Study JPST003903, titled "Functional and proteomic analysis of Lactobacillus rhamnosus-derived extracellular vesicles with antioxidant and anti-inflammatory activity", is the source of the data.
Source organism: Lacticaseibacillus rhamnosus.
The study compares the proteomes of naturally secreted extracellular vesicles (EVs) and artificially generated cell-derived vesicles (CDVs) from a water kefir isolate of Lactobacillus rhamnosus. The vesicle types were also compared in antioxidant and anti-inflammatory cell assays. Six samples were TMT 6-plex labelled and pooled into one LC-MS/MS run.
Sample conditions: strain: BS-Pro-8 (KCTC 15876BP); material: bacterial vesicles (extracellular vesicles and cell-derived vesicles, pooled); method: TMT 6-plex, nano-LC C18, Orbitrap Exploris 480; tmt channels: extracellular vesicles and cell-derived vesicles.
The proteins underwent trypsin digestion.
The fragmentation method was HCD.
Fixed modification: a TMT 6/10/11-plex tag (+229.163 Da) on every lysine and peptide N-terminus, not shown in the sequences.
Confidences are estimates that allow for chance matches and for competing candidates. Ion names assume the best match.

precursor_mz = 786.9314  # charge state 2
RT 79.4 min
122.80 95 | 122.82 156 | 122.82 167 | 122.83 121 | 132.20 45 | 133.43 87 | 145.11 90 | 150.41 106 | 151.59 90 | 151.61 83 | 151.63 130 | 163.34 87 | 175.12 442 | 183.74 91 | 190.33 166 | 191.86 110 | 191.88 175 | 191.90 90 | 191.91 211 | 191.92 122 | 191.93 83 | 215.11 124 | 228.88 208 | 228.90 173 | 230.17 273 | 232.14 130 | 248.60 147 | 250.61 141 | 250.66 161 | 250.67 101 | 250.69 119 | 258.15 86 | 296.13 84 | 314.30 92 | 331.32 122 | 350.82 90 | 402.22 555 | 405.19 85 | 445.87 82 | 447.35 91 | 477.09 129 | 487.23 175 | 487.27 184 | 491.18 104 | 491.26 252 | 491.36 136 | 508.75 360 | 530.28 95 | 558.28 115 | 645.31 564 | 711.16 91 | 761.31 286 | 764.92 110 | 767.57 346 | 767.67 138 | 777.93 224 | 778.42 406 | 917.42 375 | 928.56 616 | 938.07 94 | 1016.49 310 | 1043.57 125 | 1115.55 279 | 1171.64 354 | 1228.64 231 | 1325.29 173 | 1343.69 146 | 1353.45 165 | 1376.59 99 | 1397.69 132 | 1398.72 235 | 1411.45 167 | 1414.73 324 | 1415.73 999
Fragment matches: y1 at 175.12; y2 at 232.14; y9 at 928.56; y11 at 1171.64; b2 at 402.22; b3 at 530.28; b4 at 645.31; b7 at 917.42; b8 at 1016.49; b9 at 1115.55; b10 at 1228.64; y2-17 at 215.11; parent-18(2+) at 777.93; parent-17(2+) at 778.42; tag ion at 230.17
First choice: GDQDTGNVVLIGR
Reliability: almost certain
Modified residues: only the fixed ones
Molecular formula: C63[13C]4H114N19[15N]O23
Error: +0.8 ppm
Share of listed intensity explained: 35%
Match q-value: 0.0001
Observed mass: 1571.848 Da
Residues whose order the peaks leave open: G1-D2, T5-N7